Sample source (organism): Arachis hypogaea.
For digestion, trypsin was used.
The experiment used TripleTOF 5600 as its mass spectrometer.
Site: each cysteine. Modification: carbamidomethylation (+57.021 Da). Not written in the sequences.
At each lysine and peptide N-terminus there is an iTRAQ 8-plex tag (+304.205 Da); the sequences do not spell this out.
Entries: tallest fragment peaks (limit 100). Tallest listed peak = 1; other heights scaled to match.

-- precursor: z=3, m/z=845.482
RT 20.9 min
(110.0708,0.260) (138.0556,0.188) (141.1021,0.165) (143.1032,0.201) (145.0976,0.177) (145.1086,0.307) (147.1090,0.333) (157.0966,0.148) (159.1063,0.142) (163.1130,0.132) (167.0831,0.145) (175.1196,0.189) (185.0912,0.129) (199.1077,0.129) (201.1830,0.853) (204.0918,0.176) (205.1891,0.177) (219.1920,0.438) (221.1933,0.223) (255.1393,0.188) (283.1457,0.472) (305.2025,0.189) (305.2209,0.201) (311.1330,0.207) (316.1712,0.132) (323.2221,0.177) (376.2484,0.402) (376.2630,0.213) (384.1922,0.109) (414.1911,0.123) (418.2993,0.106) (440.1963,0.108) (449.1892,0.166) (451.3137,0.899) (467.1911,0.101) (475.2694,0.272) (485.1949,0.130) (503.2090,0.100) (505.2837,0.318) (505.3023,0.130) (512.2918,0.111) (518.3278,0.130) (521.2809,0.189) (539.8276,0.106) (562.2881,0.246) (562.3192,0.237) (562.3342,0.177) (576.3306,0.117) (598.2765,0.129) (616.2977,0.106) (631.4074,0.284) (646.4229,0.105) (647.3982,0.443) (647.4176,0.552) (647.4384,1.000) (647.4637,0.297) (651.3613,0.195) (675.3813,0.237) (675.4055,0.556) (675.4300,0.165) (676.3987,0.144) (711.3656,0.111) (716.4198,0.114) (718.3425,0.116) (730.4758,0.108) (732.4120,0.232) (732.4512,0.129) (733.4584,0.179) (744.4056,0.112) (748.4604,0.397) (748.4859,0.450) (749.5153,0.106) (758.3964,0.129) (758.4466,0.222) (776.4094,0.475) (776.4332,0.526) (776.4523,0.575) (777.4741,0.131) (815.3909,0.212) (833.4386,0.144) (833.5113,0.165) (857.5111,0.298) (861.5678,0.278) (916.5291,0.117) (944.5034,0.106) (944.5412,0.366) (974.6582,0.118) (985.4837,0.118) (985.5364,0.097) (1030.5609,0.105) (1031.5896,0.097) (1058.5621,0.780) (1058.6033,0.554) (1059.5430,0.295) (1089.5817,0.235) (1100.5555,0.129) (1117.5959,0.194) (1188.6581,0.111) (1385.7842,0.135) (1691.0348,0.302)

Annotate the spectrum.
376.25 → b1+
451.31 → y1+
503.21 → internal-PSSGSS
505.28 → b2+
562.32 → b3+
647.40 → a4+
647.44 → y3+
675.41 → b4+
730.48 → y4-H2O+
748.49 → y4+
758.45 → b5-H2O+
776.45 → b5+
861.57 → y5+
944.54 → b7+
974.66 → y6+
1058.56 → b8+

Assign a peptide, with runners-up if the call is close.
AEGITPANPSSGSSLITPVK
Match confidence: 99%

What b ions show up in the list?
b1, b2, b3, b4, b5, b7 and b8.

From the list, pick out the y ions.
y1, y3, y4, y5 and y6.